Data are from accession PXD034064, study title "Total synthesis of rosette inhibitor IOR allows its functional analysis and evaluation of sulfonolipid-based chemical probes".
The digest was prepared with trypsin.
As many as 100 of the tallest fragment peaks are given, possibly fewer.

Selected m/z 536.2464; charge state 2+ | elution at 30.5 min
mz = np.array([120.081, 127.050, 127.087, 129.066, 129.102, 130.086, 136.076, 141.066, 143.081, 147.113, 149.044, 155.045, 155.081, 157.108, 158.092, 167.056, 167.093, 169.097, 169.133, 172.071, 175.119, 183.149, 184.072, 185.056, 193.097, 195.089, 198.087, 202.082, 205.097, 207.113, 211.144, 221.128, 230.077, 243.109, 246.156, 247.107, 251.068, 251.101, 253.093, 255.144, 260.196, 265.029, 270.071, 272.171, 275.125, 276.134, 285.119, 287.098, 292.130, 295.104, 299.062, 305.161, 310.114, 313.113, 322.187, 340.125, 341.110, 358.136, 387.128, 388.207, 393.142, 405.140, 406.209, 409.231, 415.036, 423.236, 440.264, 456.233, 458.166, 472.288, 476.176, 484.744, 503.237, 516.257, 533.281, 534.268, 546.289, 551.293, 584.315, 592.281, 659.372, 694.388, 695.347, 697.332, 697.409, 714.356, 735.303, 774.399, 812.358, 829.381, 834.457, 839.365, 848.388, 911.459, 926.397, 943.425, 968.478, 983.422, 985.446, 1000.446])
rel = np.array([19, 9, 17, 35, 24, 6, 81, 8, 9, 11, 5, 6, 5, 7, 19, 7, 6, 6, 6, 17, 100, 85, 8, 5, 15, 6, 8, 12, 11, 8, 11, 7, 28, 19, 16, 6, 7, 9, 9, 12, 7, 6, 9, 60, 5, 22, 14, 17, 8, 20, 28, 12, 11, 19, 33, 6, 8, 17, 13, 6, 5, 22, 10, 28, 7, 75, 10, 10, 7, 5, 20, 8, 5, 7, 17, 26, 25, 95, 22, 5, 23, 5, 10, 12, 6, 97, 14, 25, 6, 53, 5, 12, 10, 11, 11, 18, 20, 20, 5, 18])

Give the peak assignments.
175.119  y1 +R
322.187  y2 +F
423.236  y3 +T
551.293  y4 +Q
714.356  y5 +Y
829.381  y6 +D
943.425  y7 +N
1000.446  y8 +G
129.066  b2 +AG
243.109  b3 +N
358.136  b4 +D
157.108  y1-H2O
158.092  y1-NH3
305.161  y2-NH3
406.209  y3-NH3
533.281  y4-H2O
534.268  y4-NH3
697.332  y5-NH3
812.358  y6-NH3
926.397  y7-NH3
983.422  y8-NH3
340.125  b4-H2O
341.110  b4-NH3
172.071  GN internal
202.082  ND-CO internal
230.077  ND internal
287.098  GND internal
292.130  YQ internal
393.142  NDY internal
120.081  imm(F)
136.076  imm(Y)

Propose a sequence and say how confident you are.
AGNDYQTFR
ID confidence: 0.99

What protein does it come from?
non-specific serine/threonine protein kinase (PTSG_03674, F2U695, Salpingoeca rosetta), residues 276 to 284.

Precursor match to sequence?
Theory gives m/z 536.2463; the error is then +0.1 ppm.